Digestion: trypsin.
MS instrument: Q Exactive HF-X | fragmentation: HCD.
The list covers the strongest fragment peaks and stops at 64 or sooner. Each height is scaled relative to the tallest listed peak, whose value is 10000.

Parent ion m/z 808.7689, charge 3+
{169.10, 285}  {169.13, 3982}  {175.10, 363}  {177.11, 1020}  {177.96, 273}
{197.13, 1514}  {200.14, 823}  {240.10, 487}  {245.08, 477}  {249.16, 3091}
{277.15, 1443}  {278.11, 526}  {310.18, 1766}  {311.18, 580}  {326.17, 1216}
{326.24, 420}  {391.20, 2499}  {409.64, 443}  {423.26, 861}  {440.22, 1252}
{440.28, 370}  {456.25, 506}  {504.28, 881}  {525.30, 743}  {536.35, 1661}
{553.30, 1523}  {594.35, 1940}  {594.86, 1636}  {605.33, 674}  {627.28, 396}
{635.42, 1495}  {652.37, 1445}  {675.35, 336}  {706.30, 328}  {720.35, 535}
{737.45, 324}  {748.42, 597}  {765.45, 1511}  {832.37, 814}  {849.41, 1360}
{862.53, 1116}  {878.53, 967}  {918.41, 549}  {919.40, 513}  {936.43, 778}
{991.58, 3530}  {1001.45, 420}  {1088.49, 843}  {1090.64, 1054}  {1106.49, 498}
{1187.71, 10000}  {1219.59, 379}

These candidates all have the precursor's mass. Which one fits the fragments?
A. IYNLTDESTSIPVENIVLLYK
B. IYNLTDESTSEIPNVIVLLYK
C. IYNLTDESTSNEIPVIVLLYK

A = IYNLTDESTSIPVENIVLLYK. Totals of matched b and y ions: 16 for A, 11 for B and 11 for C.

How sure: secure, 99%
Ion assignments: [(1187.71, "y10+"), (169.13, "int PV-CO"), (991.58, "y8+"), (249.16, "a2+"), (391.20, "b3+"), (594.35, "y10++"), (310.18, "y2+"), (536.35, "y4+"), (553.30, "int PVENI"), (197.13, "int PV"), (635.42, "y5+"), (652.37, "int PVENIV"), (277.15, "b2+"), (849.41, "b7+"), (440.22, "int PVEN"), (326.17, "int PVE"), (862.53, "y7+"), (1090.64, "y9+"), (504.28, "b4+"), (423.26, "y3+"), (832.37, "b7-NH3+"), (936.43, "b8+"), (605.33, "b5+"), (918.41, "b8-H2O+"), (720.35, "b6+"), (278.11, "int YN"), (919.40, "b8-NH3+"), (456.25, "int VENI"), (1106.49, "b10-H2O+"), (245.08, "int DE"), (326.24, "int IVL"), (1219.59, "b11-H2O+"), (440.28, "int NIVL")]